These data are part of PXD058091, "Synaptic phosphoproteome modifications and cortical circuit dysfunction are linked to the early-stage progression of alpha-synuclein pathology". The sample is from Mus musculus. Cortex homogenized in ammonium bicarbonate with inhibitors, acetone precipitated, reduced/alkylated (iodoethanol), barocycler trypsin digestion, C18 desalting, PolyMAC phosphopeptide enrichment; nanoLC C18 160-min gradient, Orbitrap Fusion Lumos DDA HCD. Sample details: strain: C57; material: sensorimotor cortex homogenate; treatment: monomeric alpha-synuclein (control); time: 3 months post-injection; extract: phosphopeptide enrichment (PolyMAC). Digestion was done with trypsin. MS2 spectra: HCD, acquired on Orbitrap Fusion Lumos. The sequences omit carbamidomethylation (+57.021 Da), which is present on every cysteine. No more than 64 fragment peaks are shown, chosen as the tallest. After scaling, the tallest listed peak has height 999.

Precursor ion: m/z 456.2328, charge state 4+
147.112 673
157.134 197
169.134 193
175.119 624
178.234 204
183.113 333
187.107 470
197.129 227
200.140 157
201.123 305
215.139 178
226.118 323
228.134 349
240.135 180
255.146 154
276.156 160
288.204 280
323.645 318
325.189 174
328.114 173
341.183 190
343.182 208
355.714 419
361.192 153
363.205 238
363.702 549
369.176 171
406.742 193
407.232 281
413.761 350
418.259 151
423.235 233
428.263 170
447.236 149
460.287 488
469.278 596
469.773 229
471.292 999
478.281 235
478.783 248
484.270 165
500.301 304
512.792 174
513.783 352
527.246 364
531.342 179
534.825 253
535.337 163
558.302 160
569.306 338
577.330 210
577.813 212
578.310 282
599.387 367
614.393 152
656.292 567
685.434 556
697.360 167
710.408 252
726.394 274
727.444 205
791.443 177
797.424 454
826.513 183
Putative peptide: KAES[Phospho]EELEVQKPQVK
Chance of being right: 0.99
Mods: phosphorylation on S4
Elemental formula: C75H129N20O30P
Calculated mass: 1820.8921 Da
Mass error: +5.5 ppm
Bonds covered: 8 of 14
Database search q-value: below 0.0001
Protein match: SRC kinase signaling inhibitor 1 (Srcin1, Q9QWI6)
Taxon: Mus musculus
Peak annotations:
- y1, 147.11
- b2-NH3, 183.11
- b2, 200.14
- internal PQV, 325.19
- y6-NH3²⁺, 355.71
- y7²⁺, 413.76
- y8-H2O²⁺, 469.28
- y8-NH3²⁺, 469.77
- y4, 471.29
- y8²⁺, 478.28
- y8²⁺ 13C, 478.78
- b5-H3PO4, 527.25
- y9²⁺, 534.83
- y5, 599.39
- b6-H3PO4, 656.29
- y6, 727.44
- y7, 826.51